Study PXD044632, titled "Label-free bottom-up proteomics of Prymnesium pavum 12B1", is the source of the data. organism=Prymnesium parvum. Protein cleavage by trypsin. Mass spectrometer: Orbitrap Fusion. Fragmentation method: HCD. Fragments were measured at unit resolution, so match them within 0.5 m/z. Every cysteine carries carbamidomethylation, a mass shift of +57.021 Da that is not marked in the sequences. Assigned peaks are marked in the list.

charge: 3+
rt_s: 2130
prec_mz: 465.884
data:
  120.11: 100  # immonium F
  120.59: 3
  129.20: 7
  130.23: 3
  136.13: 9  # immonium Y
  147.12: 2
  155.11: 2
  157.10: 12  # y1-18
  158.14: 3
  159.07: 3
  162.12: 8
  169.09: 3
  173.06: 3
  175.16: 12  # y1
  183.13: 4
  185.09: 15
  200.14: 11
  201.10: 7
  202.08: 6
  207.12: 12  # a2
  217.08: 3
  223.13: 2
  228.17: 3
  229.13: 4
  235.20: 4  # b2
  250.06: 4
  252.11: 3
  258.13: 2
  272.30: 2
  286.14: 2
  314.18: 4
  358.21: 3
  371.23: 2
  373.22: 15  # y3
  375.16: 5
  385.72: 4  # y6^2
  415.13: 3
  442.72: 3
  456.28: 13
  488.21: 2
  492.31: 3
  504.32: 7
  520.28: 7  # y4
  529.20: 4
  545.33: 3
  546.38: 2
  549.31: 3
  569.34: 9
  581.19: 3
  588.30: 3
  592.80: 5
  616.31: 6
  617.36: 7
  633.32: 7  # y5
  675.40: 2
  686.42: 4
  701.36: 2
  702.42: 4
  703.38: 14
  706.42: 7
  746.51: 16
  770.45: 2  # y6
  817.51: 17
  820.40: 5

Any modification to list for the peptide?
Yes (oxidation on M8).

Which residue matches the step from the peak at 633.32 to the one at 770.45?
Measured gap 137.13 versus residue mass 137.06: a match to histidine (H).

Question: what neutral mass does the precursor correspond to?
1394.630 Da, calculated as (m/z − 1.00728) × 3.

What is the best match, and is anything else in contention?
FSNYNHIM[+15.9949]PTR
Estimated confidence: secure

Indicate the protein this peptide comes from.
60S ribosomal protein L27 (AB1Y20_004269, A0AB34J9C9), residues 81 to 91.

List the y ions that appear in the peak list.
y1, y3, y4, y5 and y6.